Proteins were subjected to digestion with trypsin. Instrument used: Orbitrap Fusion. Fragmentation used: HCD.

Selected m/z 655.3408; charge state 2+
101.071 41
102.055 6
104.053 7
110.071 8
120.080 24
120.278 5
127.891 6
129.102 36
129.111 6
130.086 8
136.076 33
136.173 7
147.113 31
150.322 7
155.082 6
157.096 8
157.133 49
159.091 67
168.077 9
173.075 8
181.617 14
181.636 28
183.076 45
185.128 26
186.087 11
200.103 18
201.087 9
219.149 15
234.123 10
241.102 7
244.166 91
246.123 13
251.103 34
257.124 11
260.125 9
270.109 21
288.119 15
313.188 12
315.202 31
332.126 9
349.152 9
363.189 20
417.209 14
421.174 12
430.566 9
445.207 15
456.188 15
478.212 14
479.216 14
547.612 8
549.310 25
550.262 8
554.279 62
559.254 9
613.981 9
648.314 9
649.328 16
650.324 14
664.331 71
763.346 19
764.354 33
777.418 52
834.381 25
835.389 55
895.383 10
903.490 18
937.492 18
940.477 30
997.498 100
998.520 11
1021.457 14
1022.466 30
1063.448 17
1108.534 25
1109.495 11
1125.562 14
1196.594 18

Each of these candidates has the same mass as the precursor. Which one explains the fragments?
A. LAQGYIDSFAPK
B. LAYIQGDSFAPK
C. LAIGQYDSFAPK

Answer A: LAQGYIDSFAPK.

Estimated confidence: very strong, 99%
Ion assignments:
101.071: Q immonium
120.080: F immonium
129.102: y1-H2O
130.086: y1-NH3
136.076: Y immonium
147.113: y1
157.133: a2
185.128: b2
186.087: int. QG
200.103: int. AQ
244.166: y2
257.124: int. AQG
313.188: b3
315.202: y3
349.152: int. QGY
421.174: int. DSFA
479.216: int. YIDS
554.279: y10-H2O++
664.331: y6
777.418: y7
940.477: y8
997.498: y9
1108.534: y10-NH3
1125.562: y10
1196.594: y11